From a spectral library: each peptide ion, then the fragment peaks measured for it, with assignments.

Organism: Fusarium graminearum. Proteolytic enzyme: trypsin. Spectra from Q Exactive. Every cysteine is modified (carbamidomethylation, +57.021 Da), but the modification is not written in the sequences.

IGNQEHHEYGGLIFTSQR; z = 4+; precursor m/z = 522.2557
147.113	26	?
149.045	66	?
151.043	30	?
171.113	40	b2
173.129	54	?
175.119	147	y1
176.108	27	?
178.053	438	?
181.097	25	?
187.146	42	?
199.181	42	?
216.099	40	int(SQ)
221.129	60	?
225.196	37	?
227.104	34	?
246.884	32	?
258.145	68	?
261.655	28	?
264.903	30	?
281.053	36	?
283.050	46	?
286.151	39	y2-NH3
299.063	122	?
301.060	138	?
303.179	66	y2
307.901	35	?
323.145	37	?
346.977	68	?
355.166	38	?
360.027	40	?
390.210	384	y3
417.036	87	?
473.217	137	b8(2+)
475.513	49	?
476.236	57	?
491.259	735	y4
501.243	52	?
526.717	111	?
540.751	55	?
554.745	55	b9(2+)
555.229	139	?
569.756	41	?
583.257	216	b10(2+)
589.319	119	?
597.771	154	?
603.256	80	b11-NH3(2+)
611.767	999	b11(2+)
620.315	210	y5-H2O
638.326	706	y5
639.800	45	?
645.802	53	?
654.314	254	?
668.308	231	b12(2+)
679.314	66	b6
680.321	88	?
710.862	40	?
733.399	72	y6-H2O
751.415	61	y6
788.381	45	?
790.396	98	?
967.450	47	?
1109.452	55	?
1222.532	172	b11
1335.614	96	b12
Match probability: 99%